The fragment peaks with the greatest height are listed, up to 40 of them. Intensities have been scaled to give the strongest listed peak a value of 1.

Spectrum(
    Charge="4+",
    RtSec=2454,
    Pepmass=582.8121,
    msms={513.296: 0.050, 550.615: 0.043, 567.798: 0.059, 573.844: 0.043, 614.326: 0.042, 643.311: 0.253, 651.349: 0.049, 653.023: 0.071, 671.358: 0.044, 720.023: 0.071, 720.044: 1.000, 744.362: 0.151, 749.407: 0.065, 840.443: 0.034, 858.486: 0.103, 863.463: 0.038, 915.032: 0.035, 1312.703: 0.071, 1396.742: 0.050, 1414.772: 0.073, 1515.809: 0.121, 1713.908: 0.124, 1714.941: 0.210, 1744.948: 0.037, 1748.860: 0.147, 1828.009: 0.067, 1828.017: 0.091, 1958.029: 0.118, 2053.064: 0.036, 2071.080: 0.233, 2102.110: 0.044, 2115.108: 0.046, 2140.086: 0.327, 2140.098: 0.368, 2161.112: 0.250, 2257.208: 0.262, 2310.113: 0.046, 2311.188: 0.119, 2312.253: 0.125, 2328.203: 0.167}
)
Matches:
#1 AVSNEIVRFPTEKLTPDQQR (90%)
PTMs: none; Formula: C101H166N30O33; Calculated mass: 2327.2234 Da; Share of listed intensity explained: 52%; Cleavages seen: 9 of 19; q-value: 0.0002; Protein match: Myeloperoxidase (MPO, A6QPT4); Position in protein: 203-222; Precursor neutral mass: 2327.219 Da; Residues whose order the peaks leave open: V7-F9, P10-L14, P16-R20
Assignments:
- 614.326: b(6)
- 643.311: y(5)
- 653.023: y(16)^3
- 720.044: y(18)^3
- 744.362: y(6)
- 1312.703: y(11)
- 1714.941: y(14)
- 1828.009: y(15)
- 2053.064: y(17)-18
- 2071.080: y(17)
- 2140.098: y(18)-18
- 2257.208: y(19)

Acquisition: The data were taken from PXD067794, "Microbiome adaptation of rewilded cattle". The sample was obtained from Bos taurus. Sample conditions: material: feces; setting: rewilded free-ranging herd, forest and coastal foraging; extract: microbial cell protein, in-gel tryptic digest. Cleaved with trypsin. Acquisition was done on timsTOF Pro.